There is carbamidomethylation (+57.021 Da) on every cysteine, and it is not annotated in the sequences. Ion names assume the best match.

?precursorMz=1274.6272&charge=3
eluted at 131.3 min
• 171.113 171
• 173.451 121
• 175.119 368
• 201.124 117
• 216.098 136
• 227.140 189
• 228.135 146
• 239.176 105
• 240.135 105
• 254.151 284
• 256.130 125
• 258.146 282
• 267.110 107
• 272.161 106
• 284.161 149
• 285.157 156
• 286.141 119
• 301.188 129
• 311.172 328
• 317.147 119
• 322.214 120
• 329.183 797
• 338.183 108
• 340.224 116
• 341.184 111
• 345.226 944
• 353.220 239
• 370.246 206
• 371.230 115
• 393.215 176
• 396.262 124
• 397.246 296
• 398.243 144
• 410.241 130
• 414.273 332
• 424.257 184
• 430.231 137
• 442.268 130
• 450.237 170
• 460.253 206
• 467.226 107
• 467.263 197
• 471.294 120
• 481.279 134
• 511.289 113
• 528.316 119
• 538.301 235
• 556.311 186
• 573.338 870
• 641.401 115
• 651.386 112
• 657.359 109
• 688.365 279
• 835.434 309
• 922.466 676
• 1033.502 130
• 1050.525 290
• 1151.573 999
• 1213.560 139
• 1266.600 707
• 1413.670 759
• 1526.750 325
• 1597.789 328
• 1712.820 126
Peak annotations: y1 +R = 175.119 | y3 +AV = 345.226 | y4 +D = 460.253 | y5 +L = 573.338 | y6 +D = 688.365 | y7 +F = 835.434 | y8 +S = 922.466 | y9 +Q = 1050.525 | y10 +T = 1151.573 | y11 +D = 1266.600 | y12 +F = 1413.670 | y13 +L = 1526.750 | y14 +A = 1597.789 | y15 +D = 1712.820 | b3 +ASL = 272.161 | b4 +G = 329.183 | b5 +L = 442.268 | b7 +GG = 556.311 | y9-NH3 = 1033.502 | b3-H2O = 254.151 | b4-H2O = 311.172 | b5-H2O = 424.257 | b6-H2O = 481.279 | b7-H2O = 538.301 | b8-H2O = 651.386 | a4 = 301.188 | a5 = 414.273 | a7 = 528.316 | internal-LG = 171.113 | internal-SL = 201.124 | internal-SQ = 216.098 | internal-GLG = 228.135 | internal-SLG-H2O = 240.135 | internal-SLG = 258.146 | internal-HE = 267.110 | internal-GLGG = 285.157 | internal-DAV = 286.141 | internal-TSQ = 317.147 | internal-SLH = 338.183 | internal-SLGL = 371.230 | internal-ITSQ = 430.231 | internal-SLHE = 467.226
Rank 1: ASLGLGGITSQLVSLHEEGLM(+15.99)DALFDTQSFDLDAVR, probability 0.90
Chemical formula: C166H265N43O58S; Precursor error: -6.1 ppm; Explained intensity: 79%; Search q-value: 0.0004; Residues the ladder does not order: A1-L3, I8-M21, A34-V35

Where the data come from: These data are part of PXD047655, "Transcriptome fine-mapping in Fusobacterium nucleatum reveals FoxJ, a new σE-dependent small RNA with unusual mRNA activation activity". The sample originates from Fusobacterium nucleatum subsp. nucleatum ATCC 23726. Conditions of this sample: strain: ATCC 23726; material: cells; genome: NZ_CP028109.1. Digestion was done with trypsin. The measurements used Orbitrap Fusion as the mass spectrometer and HCD for fragmentation.